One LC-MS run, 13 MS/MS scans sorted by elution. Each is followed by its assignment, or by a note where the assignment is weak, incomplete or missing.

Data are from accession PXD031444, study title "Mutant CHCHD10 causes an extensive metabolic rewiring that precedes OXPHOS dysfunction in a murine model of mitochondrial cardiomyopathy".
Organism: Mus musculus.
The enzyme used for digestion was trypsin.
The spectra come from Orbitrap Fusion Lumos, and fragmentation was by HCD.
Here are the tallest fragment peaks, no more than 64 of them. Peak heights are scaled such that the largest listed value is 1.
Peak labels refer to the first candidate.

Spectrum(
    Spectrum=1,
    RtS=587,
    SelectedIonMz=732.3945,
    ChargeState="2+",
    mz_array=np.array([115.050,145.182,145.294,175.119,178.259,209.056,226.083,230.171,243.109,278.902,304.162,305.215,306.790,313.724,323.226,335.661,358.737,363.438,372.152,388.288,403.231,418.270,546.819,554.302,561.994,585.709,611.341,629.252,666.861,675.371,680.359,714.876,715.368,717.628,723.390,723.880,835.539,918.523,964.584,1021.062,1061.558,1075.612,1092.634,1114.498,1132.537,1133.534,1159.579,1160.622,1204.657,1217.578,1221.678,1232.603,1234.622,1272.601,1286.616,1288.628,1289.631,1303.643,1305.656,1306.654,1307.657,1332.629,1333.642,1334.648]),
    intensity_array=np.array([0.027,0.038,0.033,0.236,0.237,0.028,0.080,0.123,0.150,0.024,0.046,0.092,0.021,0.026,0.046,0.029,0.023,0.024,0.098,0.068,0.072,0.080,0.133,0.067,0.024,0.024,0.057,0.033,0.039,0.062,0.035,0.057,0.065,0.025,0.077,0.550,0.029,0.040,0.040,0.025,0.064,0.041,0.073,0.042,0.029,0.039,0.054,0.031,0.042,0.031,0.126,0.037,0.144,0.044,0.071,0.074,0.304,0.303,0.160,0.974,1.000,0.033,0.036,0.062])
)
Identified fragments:
175.12: y1
226.08: b2-17
243.11: b2
304.16: y2
305.22: intact tag
372.15: b3
403.23: y3
418.27: y4(2+)
546.82: y6(2+)
611.34: y7(2+)
629.25: b5
666.86: y8-17(2+)
675.37: y8(2+)
723.39: parent-18(2+)
723.88: parent-17(2+)
835.54: y4
964.58: y5
1061.56: b6
1075.61: y6-17
1092.63: y6
1160.62: b7
1204.66: y7-17
1221.68: y7
Possible peptides:
1. NQEQEK[+304.2071]VER: 0.99

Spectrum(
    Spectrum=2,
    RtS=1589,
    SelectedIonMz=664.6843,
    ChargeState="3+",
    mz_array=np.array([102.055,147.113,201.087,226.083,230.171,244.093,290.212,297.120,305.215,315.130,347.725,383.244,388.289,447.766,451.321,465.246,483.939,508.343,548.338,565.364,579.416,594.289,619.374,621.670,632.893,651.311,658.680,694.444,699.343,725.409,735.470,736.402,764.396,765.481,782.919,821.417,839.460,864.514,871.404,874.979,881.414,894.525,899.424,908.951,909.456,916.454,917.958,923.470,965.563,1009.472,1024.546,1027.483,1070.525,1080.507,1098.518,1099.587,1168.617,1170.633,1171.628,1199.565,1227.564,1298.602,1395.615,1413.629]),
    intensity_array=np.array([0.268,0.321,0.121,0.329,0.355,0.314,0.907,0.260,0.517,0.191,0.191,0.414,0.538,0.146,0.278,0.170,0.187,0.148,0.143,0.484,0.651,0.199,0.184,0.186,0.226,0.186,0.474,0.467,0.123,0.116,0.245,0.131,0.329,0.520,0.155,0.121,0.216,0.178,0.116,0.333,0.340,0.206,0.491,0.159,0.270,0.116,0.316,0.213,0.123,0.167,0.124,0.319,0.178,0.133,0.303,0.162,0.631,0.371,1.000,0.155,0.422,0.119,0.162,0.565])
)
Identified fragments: none
Possible peptides: unassigned

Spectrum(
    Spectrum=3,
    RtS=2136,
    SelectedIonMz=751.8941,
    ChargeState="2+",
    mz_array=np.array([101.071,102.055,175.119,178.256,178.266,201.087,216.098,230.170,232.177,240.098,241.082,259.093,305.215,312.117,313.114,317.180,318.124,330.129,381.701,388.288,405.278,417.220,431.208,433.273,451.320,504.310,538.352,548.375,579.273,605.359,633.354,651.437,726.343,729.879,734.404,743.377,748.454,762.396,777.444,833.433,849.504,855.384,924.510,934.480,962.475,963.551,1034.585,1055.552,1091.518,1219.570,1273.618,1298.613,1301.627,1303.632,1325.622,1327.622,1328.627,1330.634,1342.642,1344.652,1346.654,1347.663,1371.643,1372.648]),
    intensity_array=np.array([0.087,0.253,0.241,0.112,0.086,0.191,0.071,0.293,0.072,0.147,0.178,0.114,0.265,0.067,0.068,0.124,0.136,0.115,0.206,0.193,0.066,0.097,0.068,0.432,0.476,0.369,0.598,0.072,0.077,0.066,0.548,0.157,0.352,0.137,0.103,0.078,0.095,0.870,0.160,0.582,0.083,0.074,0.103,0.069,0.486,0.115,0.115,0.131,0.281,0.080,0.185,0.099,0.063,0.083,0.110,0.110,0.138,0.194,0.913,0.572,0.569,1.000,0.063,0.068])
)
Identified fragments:
102.06: Imm-E
175.12: y1
216.10: b2
305.22: intact tag
318.12: y2-17
431.21: y3-17
579.27: y4
726.34: y5
743.38: parent-17(2+)
777.44: b4
855.38: y6
924.51: b5
1055.55: b6
Possible peptides:
1. TNK[+304.2071]EFMLC[+57.0215]R: 0.90

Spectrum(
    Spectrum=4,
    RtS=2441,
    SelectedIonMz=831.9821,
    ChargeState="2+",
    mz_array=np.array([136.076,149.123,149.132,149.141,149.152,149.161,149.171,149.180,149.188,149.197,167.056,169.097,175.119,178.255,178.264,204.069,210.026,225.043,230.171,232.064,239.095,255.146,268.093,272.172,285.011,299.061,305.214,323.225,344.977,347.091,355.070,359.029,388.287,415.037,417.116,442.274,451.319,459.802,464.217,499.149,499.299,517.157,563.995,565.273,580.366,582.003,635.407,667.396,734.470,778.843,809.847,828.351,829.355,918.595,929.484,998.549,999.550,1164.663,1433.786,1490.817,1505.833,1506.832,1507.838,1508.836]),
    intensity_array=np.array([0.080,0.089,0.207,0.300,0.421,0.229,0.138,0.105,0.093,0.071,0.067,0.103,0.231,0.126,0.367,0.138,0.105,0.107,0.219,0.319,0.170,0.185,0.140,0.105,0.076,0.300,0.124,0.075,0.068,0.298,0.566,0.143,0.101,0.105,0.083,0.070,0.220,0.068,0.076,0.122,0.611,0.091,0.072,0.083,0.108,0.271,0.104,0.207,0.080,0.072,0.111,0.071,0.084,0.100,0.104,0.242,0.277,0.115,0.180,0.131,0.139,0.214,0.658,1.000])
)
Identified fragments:
175.12: y1
255.15: y2-17
272.17: y2
305.21: intact tag
459.80: b6(2+)
499.30: y4
635.41: b3
734.47: b4
918.60: b6
929.48: y8
1164.66: b8
Possible peptides:
1. [+304.2071]-KTTVLAMDQVPR: 0.60
2. K[+304.2071]TTVLAMDQVPR: 0.10

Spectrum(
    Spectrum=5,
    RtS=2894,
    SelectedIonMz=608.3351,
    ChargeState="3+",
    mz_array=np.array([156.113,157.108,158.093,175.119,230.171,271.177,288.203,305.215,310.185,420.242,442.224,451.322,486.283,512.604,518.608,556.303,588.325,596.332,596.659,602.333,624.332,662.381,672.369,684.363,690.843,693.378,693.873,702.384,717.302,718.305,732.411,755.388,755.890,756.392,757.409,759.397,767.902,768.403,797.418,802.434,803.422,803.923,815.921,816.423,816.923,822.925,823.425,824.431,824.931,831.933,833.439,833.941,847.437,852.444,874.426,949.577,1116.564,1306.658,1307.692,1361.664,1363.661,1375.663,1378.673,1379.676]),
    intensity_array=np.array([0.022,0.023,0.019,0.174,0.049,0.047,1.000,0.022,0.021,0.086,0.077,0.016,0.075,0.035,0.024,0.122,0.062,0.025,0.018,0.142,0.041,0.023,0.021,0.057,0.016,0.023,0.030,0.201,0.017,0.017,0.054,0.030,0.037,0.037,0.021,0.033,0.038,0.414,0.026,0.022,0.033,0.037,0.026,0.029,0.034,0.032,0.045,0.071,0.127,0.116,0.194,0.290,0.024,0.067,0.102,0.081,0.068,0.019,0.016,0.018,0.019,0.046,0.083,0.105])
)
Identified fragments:
157.11: y1-18
158.09: y1-17
175.12: y1
271.18: y2-17
288.20: y2
305.22: intact tag
420.24: b1
596.33: a3
602.33: parent-18(3+)
624.33: b3
662.38: internal K[+304.2071]ND
684.36: internal D[+21.9819]K[+304.2071]N
693.38: y9-18(2+)
693.87: y9-17(2+)
702.38: y9(2+)
759.40: b8-18(2+)
768.40: b8(2+)
874.43: b5
949.58: y5
Possible peptides:
1. [+304.2071]-DGFIDK[+304.2071]NDLR + a sodium ion in place of a proton (+21.982 Da) (site open): 0.90

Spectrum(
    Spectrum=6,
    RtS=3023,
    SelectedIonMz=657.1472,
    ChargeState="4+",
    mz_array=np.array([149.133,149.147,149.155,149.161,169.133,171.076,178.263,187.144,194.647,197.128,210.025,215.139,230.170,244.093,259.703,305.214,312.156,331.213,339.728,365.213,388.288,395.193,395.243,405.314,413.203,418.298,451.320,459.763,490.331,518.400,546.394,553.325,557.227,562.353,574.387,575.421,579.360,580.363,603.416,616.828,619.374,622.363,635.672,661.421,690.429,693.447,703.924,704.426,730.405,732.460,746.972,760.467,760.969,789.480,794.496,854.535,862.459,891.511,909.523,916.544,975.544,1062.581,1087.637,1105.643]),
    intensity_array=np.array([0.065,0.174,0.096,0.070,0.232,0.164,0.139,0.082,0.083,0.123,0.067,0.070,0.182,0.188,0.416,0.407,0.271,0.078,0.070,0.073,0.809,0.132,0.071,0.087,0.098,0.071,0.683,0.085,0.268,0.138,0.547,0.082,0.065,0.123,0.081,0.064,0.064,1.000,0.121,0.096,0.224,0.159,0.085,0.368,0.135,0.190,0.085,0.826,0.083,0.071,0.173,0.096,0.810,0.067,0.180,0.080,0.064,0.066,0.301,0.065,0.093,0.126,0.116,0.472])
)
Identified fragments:
169.13: internal PV-28
187.14: internal TL-28
197.13: internal PV
215.14: internal TL
244.09: internal DQ
305.21: intact tag
312.16: internal PVD
331.21: b3(2+)
395.24: b4(2+)
405.31: a1
413.20: internal PVDT
451.32: y1
459.76: b5(2+)
490.33: internal GK[+304.2071]
518.40: a2
546.39: b2
553.33: y7(2+)
562.35: y2-18
580.36: y2
603.42: internal GK[+304.2071]I
619.37: internal EGK[+304.2071]
661.42: b3
693.45: y3
704.43: b7(2+)
732.46: internal EGK[+304.2071]I
760.97: b8(2+)
789.48: b4
794.50: y4
854.54: y10(2+)
891.51: y5-18
909.52: y5
916.54: b11(2+)
975.54: b6
1087.64: y7-18
1105.64: y7
Possible peptides:
1. K[+304.2071]IDQEGK[+304.2071]IPVDTLEK[+304.2071]: 0.85
2. [+304.2071]-KIDQEGK[+304.2071]IPVDTLEK[+304.2071]: 0.10

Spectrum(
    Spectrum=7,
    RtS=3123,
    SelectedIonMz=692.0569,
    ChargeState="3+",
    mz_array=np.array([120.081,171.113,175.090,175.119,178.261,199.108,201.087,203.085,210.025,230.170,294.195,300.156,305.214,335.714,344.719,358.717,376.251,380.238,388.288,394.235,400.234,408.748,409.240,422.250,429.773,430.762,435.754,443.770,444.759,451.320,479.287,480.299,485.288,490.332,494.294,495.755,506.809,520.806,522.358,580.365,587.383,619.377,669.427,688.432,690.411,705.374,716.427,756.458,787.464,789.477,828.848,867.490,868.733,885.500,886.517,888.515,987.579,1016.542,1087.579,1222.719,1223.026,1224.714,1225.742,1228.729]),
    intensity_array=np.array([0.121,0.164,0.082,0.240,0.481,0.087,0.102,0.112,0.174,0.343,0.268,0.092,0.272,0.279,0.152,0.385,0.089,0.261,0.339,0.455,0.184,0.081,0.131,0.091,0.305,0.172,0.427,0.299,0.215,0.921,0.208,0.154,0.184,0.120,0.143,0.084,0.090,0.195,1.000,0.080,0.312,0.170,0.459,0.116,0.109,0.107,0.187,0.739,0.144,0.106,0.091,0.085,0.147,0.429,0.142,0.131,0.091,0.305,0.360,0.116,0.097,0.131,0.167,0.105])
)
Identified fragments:
120.08: Imm-F
171.11: a2
175.09: internal AM-28
199.11: b2
201.09: internal EA
203.09: internal AM
300.16: internal EAV
305.21: intact tag
335.71: b4-18(2+)
344.72: b4(2+)
400.23: b5-18(2+)
409.24: b5(2+)
435.75: b6-18(2+)
444.76: b6(2+)
451.32: y1
485.29: b7-18(2+)
490.33: internal GK[+304.2071]
494.29: b7(2+)
520.81: b8-18(2+)
522.36: y2
587.38: internal PGK[+304.2071]
619.38: internal GK[+304.2071]E
669.43: y3
688.43: b4
690.41: internal GK[+304.2071]EA
716.43: internal PGK[+304.2071]E
756.46: y4
787.46: internal PGK[+304.2071]EA
867.49: y5-18
885.50: y5
888.52: b6
987.58: b7
1016.54: y6
1087.58: y7
Possible peptides:
1. TPGK[+304.2071]EAVAMESFAK[+304.2071]: 0.99

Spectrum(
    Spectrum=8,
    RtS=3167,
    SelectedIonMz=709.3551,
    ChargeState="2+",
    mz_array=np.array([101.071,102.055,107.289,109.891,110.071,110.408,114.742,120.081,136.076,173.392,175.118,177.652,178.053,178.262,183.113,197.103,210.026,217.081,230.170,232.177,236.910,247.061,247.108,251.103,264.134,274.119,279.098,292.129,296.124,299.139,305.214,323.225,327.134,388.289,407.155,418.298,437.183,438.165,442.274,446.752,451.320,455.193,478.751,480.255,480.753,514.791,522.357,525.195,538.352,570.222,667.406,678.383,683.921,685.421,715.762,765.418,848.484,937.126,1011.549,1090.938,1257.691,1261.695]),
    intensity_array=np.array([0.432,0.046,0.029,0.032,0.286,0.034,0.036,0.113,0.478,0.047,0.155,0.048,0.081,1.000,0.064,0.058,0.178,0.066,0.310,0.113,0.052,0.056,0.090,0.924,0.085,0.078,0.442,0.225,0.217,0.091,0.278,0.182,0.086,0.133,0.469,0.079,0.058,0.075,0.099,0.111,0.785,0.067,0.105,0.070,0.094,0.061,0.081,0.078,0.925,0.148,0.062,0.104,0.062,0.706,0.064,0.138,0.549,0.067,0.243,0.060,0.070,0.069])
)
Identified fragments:
101.07: Imm-Q
120.08: Imm-F
136.08: Imm-Y
251.10: a2
264.13: internal YQ-28
279.10: b2
292.13: internal YQ
299.14: internal YY-28
305.21: intact tag
327.13: internal YY
407.16: b3
451.32: y1
455.19: internal YQY
538.35: y2
570.22: b4
667.41: y3-18
685.42: y3
848.48: y4
1011.55: y5
Possible peptides:
1. DYQYYFSK[+304.2071]: 0.99

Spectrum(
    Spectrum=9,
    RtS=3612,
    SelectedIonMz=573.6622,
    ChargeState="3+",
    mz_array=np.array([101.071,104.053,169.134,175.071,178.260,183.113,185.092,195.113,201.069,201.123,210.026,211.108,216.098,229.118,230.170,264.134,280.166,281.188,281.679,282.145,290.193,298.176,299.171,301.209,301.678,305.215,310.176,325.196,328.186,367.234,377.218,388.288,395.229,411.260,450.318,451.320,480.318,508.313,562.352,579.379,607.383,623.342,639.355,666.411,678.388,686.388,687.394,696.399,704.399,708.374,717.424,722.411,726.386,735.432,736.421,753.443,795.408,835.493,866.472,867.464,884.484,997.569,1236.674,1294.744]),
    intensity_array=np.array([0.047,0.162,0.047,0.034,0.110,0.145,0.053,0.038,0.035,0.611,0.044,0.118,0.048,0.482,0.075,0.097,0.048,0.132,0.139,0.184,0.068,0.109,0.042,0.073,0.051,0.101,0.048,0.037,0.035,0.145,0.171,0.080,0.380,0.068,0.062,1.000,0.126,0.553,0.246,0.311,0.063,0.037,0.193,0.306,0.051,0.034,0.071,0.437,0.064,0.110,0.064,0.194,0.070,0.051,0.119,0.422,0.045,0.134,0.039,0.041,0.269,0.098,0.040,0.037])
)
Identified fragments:
101.07: Imm-Q
104.05: Imm-M
175.07: internal SS
185.09: internal PS
195.11: internal PP
201.12: a2
211.11: b2-18
216.10: internal SQ
229.12: b2
264.13: internal PPS-18
280.17: internal PSI-18
281.68: y2-17(2+)
282.15: internal PPS
290.19: y2(2+)
298.18: internal PSI
305.22: intact tag
310.18: b3-18
325.20: y3-17(2+)
328.19: b3
395.23: internal PPSI
411.26: internal PSII
451.32: y1
508.31: internal PPSII
562.35: y2-17
579.38: y2
639.36: y9-17(2+)
666.41: y3
687.39: y10-18(2+)
696.40: y10(2+)
704.40: b7-18
722.41: b7
735.43: y4-18
736.42: y4-17
753.44: y4
835.49: b8
866.47: y5-18
867.46: y5-17
884.48: y5
997.57: y6
1294.74: y9
Possible peptides:
1. EVVPPSIIMSSQK[+304.2071]: 0.99

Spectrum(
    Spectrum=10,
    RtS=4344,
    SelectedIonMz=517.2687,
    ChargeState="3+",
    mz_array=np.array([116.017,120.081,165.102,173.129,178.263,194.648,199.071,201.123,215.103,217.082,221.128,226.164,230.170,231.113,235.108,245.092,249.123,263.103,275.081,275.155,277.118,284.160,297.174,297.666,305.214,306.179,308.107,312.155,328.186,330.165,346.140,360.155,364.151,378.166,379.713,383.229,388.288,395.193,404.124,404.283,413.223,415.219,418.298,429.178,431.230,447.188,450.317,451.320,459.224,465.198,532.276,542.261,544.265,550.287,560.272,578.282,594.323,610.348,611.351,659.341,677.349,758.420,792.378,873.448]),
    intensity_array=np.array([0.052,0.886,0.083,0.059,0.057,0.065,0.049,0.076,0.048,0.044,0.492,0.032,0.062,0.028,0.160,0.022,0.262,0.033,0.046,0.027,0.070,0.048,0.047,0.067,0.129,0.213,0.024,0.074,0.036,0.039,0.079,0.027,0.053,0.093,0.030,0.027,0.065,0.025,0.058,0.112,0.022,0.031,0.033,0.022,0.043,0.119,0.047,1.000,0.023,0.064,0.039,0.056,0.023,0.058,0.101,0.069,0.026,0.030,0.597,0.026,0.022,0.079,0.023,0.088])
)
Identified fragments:
120.08: Imm-F
173.13: internal SL-28
199.07: internal ES-18
201.12: internal SL
215.10: internal VD
217.08: internal ES
221.13: a2
226.16: y1(2+)
231.11: b2-18
235.11: internal DF-28
249.12: b2
263.10: internal DF
277.12: internal FE
297.67: y2-17(2+)
305.21: intact tag
306.18: y2(2+)
308.11: internal FC[+57.0215]
312.16: internal ESL-18
328.19: internal LVD
330.17: internal ESL
346.14: internal FES-18
360.16: b3-18
364.15: internal FES
378.17: b3
379.71: y3(2+)
415.22: internal SLVD
447.19: b4-18
451.32: y1
465.20: b4
550.29: a5
560.27: b5-18
578.28: b5
594.32: y2-17
611.35: y2
659.34: b6-18
677.35: b6
758.42: y3
792.38: b7
873.45: y4
Possible peptides:
1. TFESLVDFC[+57.0215]K[+304.2071]: 0.99

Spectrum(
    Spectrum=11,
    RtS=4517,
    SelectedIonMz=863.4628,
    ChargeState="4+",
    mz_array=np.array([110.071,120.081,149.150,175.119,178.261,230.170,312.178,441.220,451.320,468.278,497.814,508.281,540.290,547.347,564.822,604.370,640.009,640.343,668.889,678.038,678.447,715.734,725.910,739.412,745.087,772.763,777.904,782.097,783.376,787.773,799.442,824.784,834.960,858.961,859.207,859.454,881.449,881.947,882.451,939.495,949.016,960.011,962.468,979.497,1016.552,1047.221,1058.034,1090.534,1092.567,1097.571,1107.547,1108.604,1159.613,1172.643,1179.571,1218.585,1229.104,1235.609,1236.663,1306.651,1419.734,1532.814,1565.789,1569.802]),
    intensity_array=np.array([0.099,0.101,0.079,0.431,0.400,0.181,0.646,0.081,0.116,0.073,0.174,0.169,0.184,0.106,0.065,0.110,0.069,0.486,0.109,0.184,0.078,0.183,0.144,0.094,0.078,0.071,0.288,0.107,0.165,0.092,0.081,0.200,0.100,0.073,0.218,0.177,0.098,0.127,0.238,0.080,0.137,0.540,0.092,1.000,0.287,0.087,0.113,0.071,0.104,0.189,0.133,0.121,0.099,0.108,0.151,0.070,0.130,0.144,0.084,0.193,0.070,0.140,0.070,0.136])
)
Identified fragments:
110.07: Imm-H
120.08: Imm-F
175.12: y1
312.18: y2
441.22: y3
497.81: b3(2+)
540.29: y4
547.35: b4(2+)
604.37: b5(2+)
668.89: b6(2+)
725.91: b7(2+)
783.38: y6
799.44: b8(2+)
834.96: b9(2+)
858.96: parent-18(4+)
859.21: parent-17(4+)
859.45: parent-17(4+) iso1
882.45: y7
960.01: b11(2+)
962.47: y8-17
979.50: y8
1016.55: b12(2+)
1058.03: y18(2+)
1090.53: y9-17
1107.55: y9
1108.60: b14(2+)
1172.64: b15(2+)
1179.57: y20(2+)
1218.59: y10-17
1229.10: y21(2+)
1235.61: y10
1236.66: b16(2+)
1306.65: y11
1419.73: y12
1532.81: y13
Possible peptides:
1. [+304.2071]-QK[+304.2071]EVNENFAIDLIAQQPVNEVEHR + a sodium ion in place of a proton (+21.982 Da) (site open): 0.90

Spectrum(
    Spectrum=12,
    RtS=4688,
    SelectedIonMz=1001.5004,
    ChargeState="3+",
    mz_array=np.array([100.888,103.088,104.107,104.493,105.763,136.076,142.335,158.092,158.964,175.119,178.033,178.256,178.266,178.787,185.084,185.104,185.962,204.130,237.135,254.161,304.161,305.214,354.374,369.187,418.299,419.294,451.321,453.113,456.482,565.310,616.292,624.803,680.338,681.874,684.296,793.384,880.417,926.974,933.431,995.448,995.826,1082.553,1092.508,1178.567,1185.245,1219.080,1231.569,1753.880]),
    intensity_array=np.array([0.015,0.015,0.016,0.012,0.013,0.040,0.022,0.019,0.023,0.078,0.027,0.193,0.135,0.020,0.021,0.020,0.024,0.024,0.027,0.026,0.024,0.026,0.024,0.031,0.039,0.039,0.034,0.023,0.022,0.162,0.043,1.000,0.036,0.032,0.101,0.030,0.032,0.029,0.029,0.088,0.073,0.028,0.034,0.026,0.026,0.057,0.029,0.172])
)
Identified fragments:
136.08: Imm-Y
158.09: y1-17
175.12: y1
254.16: internal PR
305.21: intact tag
369.19: internal DPR
565.31: y5
616.29: y11-17(2+)
624.80: y11(2+)
680.34: y6
681.87: b10(2+)
684.30: internal PRDAED
880.42: y8
995.45: y9
1219.08: b19(2+)
1231.57: y11-17
1753.88: b13
Possible peptides:
1. [+304.2071]-RGGPPFAFVEFEDPRDAEDAVYGR via the M+1 peak: 0.90

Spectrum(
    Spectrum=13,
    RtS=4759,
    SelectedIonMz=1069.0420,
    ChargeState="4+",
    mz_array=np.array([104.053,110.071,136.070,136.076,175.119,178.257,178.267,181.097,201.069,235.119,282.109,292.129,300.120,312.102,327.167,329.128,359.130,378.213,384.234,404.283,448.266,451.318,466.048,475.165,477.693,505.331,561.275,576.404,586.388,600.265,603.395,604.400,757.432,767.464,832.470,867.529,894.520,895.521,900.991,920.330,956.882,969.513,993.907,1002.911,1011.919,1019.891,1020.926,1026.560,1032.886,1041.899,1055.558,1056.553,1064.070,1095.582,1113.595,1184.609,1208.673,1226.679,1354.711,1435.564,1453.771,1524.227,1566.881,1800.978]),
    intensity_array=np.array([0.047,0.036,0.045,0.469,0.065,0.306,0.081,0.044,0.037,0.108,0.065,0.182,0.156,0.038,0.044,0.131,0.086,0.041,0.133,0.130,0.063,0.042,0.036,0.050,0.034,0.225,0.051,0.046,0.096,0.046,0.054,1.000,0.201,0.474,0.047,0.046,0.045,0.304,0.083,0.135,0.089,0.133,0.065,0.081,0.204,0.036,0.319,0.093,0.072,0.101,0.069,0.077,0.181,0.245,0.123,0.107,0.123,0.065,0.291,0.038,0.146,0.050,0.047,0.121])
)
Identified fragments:
104.05: Imm-M
110.07: Imm-H
136.08: Imm-Y
175.12: y1
235.12: internal PH
282.11: internal PSD-18
292.13: internal YQ
300.12: internal PSD
327.17: internal PTQ
404.28: b1
505.33: b2
561.28: internal PTQPH
576.40: a3
586.39: b3-18
604.40: b3
757.43: y7
767.46: b4
867.53: a5
895.52: b5
900.99: y17(2+)
969.51: y9
1026.56: b6
1055.56: y20-17(2+)
1056.55: y10
1064.07: y20(2+)
1095.58: b7-18
1113.60: b7
1184.61: y11
1208.67: b8-18
1226.68: b8
1354.71: y13
1453.77: y14
1800.98: y17
Possible peptides:
1. [+304.2071]-VTVYQMSLPSDSTGMEDPTQPHIVGIQSPDQQAALAR via the M+1 peak: 0.99